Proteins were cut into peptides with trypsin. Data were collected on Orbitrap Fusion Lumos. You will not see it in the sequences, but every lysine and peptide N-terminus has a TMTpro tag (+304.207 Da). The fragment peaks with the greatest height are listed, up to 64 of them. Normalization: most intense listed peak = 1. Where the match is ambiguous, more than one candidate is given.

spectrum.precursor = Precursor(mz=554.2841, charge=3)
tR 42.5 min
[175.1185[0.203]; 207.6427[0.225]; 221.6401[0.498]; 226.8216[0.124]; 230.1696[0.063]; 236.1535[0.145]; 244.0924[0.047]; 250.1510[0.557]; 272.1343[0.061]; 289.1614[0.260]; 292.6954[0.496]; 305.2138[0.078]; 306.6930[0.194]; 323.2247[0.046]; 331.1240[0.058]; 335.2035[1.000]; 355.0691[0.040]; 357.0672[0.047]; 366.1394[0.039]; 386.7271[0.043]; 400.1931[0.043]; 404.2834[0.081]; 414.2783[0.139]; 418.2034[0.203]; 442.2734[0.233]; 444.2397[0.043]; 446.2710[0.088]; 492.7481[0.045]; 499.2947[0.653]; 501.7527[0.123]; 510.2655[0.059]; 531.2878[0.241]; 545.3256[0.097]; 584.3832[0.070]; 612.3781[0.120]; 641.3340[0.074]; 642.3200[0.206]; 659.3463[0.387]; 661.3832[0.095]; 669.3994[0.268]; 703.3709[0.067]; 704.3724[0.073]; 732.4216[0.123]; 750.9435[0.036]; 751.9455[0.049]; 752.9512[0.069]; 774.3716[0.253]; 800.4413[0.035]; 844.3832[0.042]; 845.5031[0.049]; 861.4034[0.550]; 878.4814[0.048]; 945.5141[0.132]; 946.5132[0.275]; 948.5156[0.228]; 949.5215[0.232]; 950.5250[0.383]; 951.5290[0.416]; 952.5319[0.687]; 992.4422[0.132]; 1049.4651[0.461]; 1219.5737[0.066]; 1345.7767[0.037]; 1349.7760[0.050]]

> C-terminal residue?
R, arginine.

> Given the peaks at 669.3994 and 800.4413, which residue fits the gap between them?
Gap: 131.0419 | Match: methionine (M) | Residue mass: 131.0405

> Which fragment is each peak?
ion	m/z
y1+ +R	175.12
y2+ +N	289.16
y3+ +E	418.20
y4+ +I	531.29
y5+ +Q	659.35
y6+ +D	774.37
y7+ +S	861.40
y8+ +M	992.44
y9+ +G	1049.47
y11+ +GL	1219.57
b1+ +H	442.27
b1++	221.64
b2+ +G	499.29
b2++	250.15
b3+ +L	612.38
b3++	306.69
b4+ +G	669.40
b4++	335.20
b5+ +M	800.44
b6++ +S	444.24
b7++ +D	501.75
y2-NH3+	272.13
y3-H2O+	400.19
y5-H2O+	641.33
y5-NH3+	642.32
y7-NH3+	844.38
b7-H2O++	492.75
a1+	414.28
a3+	584.38
int DQ	244.09
int SDQ	331.12
whole tag	305.21

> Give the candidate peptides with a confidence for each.
HGLGMSDQIENR
Confidence in the match: near certain, 99%

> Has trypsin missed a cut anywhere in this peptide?
There are none.